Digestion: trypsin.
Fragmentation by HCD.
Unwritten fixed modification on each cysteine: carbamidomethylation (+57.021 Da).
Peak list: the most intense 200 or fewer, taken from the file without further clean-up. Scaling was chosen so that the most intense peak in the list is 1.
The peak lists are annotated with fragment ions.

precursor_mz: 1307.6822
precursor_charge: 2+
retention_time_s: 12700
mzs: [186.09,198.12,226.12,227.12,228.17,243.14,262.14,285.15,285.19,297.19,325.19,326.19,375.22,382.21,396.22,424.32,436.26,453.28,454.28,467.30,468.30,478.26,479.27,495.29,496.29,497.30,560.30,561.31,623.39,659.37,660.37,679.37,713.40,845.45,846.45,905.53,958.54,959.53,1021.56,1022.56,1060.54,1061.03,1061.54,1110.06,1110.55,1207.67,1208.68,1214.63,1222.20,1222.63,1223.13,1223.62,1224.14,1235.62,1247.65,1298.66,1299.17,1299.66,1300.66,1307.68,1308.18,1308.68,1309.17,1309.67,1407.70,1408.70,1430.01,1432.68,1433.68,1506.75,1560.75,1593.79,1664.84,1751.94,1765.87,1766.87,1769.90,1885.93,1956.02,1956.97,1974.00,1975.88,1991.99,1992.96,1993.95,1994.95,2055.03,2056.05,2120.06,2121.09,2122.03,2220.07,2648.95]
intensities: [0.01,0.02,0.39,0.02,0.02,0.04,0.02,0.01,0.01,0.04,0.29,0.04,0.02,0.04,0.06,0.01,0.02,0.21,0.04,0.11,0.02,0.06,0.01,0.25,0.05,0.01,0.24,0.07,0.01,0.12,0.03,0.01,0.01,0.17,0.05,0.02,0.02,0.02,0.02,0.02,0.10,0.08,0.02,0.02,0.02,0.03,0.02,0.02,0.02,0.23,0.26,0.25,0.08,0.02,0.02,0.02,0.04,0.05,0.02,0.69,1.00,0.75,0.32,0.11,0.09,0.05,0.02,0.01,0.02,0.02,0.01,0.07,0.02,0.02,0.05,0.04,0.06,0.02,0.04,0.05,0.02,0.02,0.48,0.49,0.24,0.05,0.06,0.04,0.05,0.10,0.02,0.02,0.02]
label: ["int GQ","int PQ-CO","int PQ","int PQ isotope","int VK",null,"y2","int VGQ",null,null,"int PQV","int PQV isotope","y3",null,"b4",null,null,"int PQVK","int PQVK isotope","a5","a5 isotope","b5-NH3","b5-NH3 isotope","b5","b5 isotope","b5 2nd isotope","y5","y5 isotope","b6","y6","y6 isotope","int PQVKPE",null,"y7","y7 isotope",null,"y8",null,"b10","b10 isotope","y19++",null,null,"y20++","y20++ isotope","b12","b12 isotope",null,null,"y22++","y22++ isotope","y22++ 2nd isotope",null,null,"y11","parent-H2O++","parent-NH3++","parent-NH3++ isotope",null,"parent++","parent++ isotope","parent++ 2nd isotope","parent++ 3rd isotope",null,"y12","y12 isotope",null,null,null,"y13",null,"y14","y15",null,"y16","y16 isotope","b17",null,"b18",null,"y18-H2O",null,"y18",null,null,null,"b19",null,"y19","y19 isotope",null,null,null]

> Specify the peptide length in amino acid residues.
Its length is 24 residues.

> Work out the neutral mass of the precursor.
2613.350 Da; that is (m/z − 1.00728) times 2.

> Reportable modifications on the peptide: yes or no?
No modifications to list.

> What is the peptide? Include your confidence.
GLPQVKPETASVCSTTLWVGQLDK
Est. probability: 0.99

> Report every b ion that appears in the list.
b4, b5, b6, b10, b12, b17, b18 and b19.